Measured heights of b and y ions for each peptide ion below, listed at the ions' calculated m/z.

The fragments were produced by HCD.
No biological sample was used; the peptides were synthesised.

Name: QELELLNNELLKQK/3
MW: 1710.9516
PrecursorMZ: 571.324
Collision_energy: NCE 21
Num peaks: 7
258.108 120 b_2
493.785 360 y_8++
550.327 839 y_9++
606.869 999 y_10++
671.390 719 y_11++
727.932 519 y_12++
792.454 40 y_13++

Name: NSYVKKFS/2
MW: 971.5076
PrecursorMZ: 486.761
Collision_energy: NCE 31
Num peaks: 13
106.050 190 y_1
202.082 799 b_2
253.118 400 y_2
365.146 539 b_3
381.213 869 y_3
386.224 669 y_6++
429.740 999 y_7++
464.214 170 b_4
509.308 779 y_4
608.377 859 y_5
720.404 170 b_6
771.440 699 y_6
858.472 200 y_7

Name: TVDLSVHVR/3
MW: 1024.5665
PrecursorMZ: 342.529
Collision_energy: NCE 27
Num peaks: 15
175.119 160 y_1
201.123 919 b_2
206.127 120 y_3++
255.661 70 y_4++
274.187 120 y_2
299.177 210 y_5++
316.150 80 b_3
355.719 140 y_6++
411.246 390 y_3
413.233 230 y_7++
462.767 40 y_8++
510.315 260 y_4
597.347 999 y_5
710.431 90 y_6
825.458 100 y_7

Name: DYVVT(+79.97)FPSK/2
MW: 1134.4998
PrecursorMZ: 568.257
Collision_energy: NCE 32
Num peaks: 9
147.113 70 y_1
234.145 50 y_2
279.098 999 b_2
331.198 689 y_3
378.166 170 b_3
478.266 200 y_4
659.280 50 y_5
758.348 90 y_6
857.417 190 y_7

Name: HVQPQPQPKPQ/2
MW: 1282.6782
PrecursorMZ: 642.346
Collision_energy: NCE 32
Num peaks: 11
147.076 110 y_1
237.135 549 b_2
244.129 999 y_2
365.193 230 b_3
469.277 220 y_4
590.305 340 b_5
694.388 280 y_6
815.416 280 b_7
919.500 450 y_8
1040.564 220 b_9
1047.558 120 y_9

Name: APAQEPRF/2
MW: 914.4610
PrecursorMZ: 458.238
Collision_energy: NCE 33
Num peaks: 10
166.086 110 y_1
169.097 380 b_2
240.134 60 b_3
368.193 30 b_4
419.240 569 y_3
422.719 569 y_7++
548.283 170 y_4
676.341 549 y_5
747.378 999 y_6
844.431 130 y_7

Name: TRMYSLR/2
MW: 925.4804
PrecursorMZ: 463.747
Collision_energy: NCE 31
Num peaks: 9
175.119 999 y_1
258.156 166 b_2
375.235 166 y_3
413.224 111 y_6++
538.298 389 y_4
552.260 111 b_4
639.292 500 b_5
669.339 999 y_5
752.376 389 b_6

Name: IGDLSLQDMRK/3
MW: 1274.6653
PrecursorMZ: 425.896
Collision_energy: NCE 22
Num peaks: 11
171.113 30 b_2
286.140 20 b_3
434.254 20 y_3
439.232 50 y_7++
495.774 70 y_8++
549.281 20 y_4
553.287 180 y_9++
581.798 999 y_10++
677.340 30 y_5
790.424 10 y_6
877.456 20 y_7

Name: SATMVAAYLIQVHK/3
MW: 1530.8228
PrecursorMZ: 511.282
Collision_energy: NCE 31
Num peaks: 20
147.113 428 y_1
159.076 696 b_2
260.124 285 b_3
284.172 428 y_2
312.695 71 y_5++
369.237 161 y_6++
383.240 285 y_3
450.769 161 y_7++
486.287 214 y_8++
511.299 963 y_4
521.806 410 y_9++
571.340 660 y_10++
624.383 999 y_5
636.860 196 y_11++
687.384 143 y_12++
737.467 642 y_6
900.530 535 y_7
971.567 464 y_8
1042.604 624 y_9
1141.673 232 y_10

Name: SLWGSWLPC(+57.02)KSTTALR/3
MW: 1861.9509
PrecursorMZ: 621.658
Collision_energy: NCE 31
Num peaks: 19
175.119 170 y_1
201.123 200 b_2
288.203 90 y_2
359.240 30 y_3
387.203 40 b_3
388.735 30 y_7++
444.224 100 b_4
468.750 80 y_8++
517.277 799 y_9++
573.819 190 y_10++
648.367 220 y_6
666.858 50 y_11++
710.374 180 y_12++
738.885 549 y_13++
776.462 110 y_7
831.925 609 y_14++
936.493 40 y_8
1033.546 999 y_9
1146.630 100 y_10

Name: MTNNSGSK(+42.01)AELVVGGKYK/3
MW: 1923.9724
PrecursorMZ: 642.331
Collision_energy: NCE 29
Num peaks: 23
147.113 200 y_1
233.095 310 b_2
310.176 60 y_2
326.195 80 y_6++
461.181 50 b_4
467.208 60 b_9++
495.293 50 y_4
531.730 70 b_10++
532.311 70 y_10++
552.314 799 y_5
617.364 60 y_11++
651.382 999 y_6
660.880 60 y_12++
689.390 430 y_13++
732.906 579 y_14++
750.451 559 y_7
789.928 480 y_15++
846.949 769 y_16++
863.535 350 y_8
897.473 769 y_17++
992.578 240 y_9
1062.452 170 b_10
1063.615 230 y_10

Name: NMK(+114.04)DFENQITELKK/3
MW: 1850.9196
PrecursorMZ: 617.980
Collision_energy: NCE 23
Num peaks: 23
147.113 80 y_1
246.091 130 b_2
275.208 40 y_2
366.237 30 y_6++
388.292 30 y_3
430.266 30 y_7++
440.187 30 b_6++
487.287 120 y_8++
488.229 100 b_3
497.208 60 b_7++
517.334 40 y_4
551.809 40 y_9++
561.238 110 b_8++
625.343 160 y_10++
682.856 470 y_11++
731.466 260 y_6
803.925 999 y_12++
859.525 50 y_7
869.446 210 y_13++
879.367 60 b_6
973.568 60 y_8
993.409 30 b_7
1121.468 70 b_8

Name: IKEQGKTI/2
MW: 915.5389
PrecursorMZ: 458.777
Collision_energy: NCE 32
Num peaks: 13
132.102 242 y_1
233.150 424 y_2
242.186 272 b_2
361.245 121 y_3
371.229 182 b_3
393.229 182 b_7++
402.235 999 y_7++
418.266 212 y_4
546.325 182 y_5
675.367 666 y_6
684.404 303 b_6
785.452 151 b_7
803.462 605 y_7

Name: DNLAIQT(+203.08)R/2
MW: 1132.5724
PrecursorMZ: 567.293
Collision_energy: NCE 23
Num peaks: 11
175.119 50 y_1
230.077 999 b_2
343.161 649 b_3
414.198 410 b_4
452.759 30 y_6++
479.246 40 y_2
527.282 110 b_5
607.305 390 y_3
720.389 679 y_4
791.426 929 y_5
904.510 210 y_6